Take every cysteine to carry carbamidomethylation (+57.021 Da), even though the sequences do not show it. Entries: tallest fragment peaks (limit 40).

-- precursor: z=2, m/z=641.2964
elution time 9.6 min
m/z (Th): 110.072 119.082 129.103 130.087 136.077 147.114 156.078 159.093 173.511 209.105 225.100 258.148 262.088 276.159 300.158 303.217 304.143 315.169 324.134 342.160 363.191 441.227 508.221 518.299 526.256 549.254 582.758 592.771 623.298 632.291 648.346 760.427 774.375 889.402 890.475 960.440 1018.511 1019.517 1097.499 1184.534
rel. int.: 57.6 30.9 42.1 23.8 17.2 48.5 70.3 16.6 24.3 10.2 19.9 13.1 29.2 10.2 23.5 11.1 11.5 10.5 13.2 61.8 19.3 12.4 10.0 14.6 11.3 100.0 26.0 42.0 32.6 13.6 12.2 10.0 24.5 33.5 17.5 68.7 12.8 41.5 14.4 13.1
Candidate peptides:
1. PSHADFTYSEK, 0.99
Mods: none | Explained intensity: 57% | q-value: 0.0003 | Organism: Saccharomyces cerevisiae | Order not shown by the fragments: F6-T7
Ion assignments: y1 (147.114) | y2 (276.159) | y3 (363.191) | y4 (526.256) | y6 (774.375) | y7 (889.402) | y8 (960.440) | y9 (1097.499) | y9++ (549.254) | y10 (1184.534) | y10++ (592.771) | b5 (508.221) | y1-H2O (129.103) | y1-NH3 (130.087) | y2-H2O (258.148) | b3-H2O (304.143) | precursor-H2O++ (632.291) | internal HA (209.105) | internal SH (225.100) | internal HAD (324.134) | immonium H (110.072) | immonium Y (136.077)

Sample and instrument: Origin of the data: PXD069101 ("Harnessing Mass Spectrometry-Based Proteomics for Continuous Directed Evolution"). Taxon: Saccharomyces cerevisiae. Sample details: method: nano C18 LC, Orbitrap Fusion DDA, label-free. The proteins had been digested by trypsin. The spectra were recorded with HCD fragmentation.